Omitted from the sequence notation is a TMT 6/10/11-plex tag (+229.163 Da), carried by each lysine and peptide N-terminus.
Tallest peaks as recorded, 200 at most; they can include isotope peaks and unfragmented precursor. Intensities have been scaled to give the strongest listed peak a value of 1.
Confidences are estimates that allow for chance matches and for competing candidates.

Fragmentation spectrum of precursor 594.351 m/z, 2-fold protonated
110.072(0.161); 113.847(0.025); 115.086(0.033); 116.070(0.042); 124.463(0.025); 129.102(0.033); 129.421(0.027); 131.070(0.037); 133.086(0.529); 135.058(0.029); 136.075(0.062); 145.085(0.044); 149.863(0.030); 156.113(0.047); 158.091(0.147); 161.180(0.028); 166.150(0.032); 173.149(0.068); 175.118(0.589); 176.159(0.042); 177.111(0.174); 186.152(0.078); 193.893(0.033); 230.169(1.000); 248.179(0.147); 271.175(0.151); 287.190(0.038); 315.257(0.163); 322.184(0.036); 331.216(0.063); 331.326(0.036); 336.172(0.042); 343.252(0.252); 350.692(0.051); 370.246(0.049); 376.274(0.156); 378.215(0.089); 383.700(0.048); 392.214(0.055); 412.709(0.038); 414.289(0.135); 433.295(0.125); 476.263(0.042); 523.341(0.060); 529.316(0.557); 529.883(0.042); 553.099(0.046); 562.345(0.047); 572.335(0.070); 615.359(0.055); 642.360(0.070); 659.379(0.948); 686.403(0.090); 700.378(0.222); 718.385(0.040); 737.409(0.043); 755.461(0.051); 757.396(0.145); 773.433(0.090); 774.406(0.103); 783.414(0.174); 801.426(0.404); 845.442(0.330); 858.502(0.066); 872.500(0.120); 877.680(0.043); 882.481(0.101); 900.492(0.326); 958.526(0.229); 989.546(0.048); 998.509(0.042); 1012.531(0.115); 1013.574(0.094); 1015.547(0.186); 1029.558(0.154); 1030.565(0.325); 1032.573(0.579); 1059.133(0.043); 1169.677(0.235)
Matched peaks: 175.118 y_1, 659.379 y_6, 774.406 y_7, 845.442 y_8, 343.252 b_1, 414.289 b_2, 529.316 b_3, 700.378 b_5, 801.426 b_6, 900.492 b_7, 1013.574 b_8, 158.091 y_1-NH3, 271.175 y_2-NH3, 370.246 y_3-NH3, 783.414 b_6-H2O, 882.481 b_7-H2O, 315.257 a_1, 773.433 a_6, 872.500 a_7, 230.169 whole tag
Best hit: LADNGTVLR [99%]
Matched intensity: 53%
Backbone bonds with an ion: 7 of 8
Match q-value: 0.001
Order not shown by the fragments: N4-G5

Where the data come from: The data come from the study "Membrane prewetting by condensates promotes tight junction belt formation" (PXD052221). The sample was sourced from Canis lupus familiaris. Experimental condition: strain: MDCK-II. Digested with trypsin. Instrument used: Orbitrap Fusion Lumos.